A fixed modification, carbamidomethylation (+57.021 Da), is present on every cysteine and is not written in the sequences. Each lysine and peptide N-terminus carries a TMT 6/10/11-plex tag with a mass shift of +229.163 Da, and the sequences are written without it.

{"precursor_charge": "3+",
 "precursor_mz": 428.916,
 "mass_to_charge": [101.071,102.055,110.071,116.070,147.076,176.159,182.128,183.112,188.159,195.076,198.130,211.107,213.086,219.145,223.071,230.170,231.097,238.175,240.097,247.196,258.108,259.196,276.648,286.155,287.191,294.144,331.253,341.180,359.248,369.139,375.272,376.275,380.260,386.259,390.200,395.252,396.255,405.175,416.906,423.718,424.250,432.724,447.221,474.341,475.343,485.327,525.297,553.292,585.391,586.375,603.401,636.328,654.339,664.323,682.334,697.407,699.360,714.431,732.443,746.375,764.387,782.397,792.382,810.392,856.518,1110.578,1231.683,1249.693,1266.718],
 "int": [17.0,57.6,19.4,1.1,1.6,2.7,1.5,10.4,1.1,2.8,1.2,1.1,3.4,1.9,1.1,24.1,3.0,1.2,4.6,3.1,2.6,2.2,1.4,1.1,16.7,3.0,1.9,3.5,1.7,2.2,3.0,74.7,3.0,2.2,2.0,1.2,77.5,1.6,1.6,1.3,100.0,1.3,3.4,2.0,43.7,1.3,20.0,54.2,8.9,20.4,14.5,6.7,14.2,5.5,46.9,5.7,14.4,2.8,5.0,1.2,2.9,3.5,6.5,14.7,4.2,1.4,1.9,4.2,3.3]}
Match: GHEEQVK - 0.99
Chemical formula: C50[13C]8H95N13[15N]2O17
Share of listed intensity explained: 85%
Bonds covered: 6 of 6
Source protein: Dipeptidyl-peptidase IV (NEMVEDRAFT_v1g197301, A7RHS0)
Protein's organism: Nematostella vectensis
Order taken from the database: none
Ion assignments: 101.071 imm Q; 102.055 imm E; 110.071 imm H; 230.170 cleaved tag; 238.175 y2++; 240.097 int EQ-H2O; 258.108 int EQ; 259.196 a1; 287.191 b1; 359.248 y1-NH3; 376.275 y1; 396.255 a2; 424.250 b2; 475.343 y2; 525.297 a3; 553.292 b3; 585.391 y3-H2O; 586.375 y3-NH3; 603.401 y3; 654.339 a4; 664.323 b4-H2O; 682.334 b4; 714.431 y4-H2O; 732.443 y4; 782.397 a5; 792.382 b5-H2O; 810.392 b5

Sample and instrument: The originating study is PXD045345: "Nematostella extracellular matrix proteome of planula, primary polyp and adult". Species: Nematostella vectensis. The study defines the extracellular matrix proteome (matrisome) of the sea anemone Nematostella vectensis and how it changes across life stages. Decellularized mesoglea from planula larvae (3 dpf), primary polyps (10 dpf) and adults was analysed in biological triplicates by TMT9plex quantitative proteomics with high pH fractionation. Experimental condition: material: decellularized mesoglea (extracellular matrix). The sample was digested using trypsin. Mass spectrometer: Q Exactive.